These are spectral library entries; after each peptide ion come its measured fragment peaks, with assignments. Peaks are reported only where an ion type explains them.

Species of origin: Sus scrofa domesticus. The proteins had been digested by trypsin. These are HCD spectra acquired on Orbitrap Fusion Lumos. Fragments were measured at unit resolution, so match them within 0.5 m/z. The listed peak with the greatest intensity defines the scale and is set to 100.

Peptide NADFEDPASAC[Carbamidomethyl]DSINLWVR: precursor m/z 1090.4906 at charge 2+
186.05 67 b2
300.99 55 b3
448.21 44 b4
460.16 50 y3
577.13 38 b5
692.13 46 b6
745.03 34 y13++
860.37 43 b8
887.37 34 y7
1162.47 47 y9
1233.53 38 y10
1320.61 62 y11
1321.44 56 y11 isotope
1488.57 100 y13
1603.53 26 y14
1720.66 27 b16
1732.55 28 y15
Confidence in the match: 99%

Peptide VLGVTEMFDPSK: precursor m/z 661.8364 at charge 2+
120.11 11 imm(F)
129.10 11 y1-H2O
185.17 71 a2
213.18 40 b2
270.21 36 b3
331.18 20 y3
341.17 27 a4
369.17 13 b4
446.08 7 y4
593.20 9 y5
724.21 14 y6
725.34 7 y6 isotope
853.16 13 y7
954.30 82 y8
955.29 33 y8 isotope
1053.48 7 y9
1110.39 100 y10
1111.38 55 y10 isotope
1223.44 6 y11
Confidence in the match: 99%